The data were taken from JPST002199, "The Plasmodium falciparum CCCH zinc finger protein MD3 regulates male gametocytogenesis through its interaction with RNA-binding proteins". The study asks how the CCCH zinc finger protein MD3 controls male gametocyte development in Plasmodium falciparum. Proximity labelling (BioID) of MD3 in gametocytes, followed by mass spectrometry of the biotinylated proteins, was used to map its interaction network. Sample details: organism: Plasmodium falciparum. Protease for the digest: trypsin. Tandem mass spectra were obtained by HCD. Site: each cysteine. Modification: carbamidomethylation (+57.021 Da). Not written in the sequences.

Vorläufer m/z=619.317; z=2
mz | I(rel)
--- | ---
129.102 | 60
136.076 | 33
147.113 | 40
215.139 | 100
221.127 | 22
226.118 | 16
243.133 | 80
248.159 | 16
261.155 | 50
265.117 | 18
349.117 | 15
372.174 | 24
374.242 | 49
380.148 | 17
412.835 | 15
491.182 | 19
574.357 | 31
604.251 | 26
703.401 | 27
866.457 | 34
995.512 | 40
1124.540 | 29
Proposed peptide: IEEYESIINK - almost certain, 99%
PTMs: none
Molecular formula: C55H88N12O20
Bond coverage: 8 of 9
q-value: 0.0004
Precursor neutral mass: 1236.619 Da
Residues the ladder does not order: S6-I7
What each peak is: 129.102: y1-18; 136.076: imm Y; 147.113: y1; 215.139: a2; 243.133: b2; 261.155: y2; 372.174: b3; 374.242: y3; 380.148: YES internal; 574.357: y5; 703.401: y6; 866.457: y7; 995.512: y8; 1124.540: y9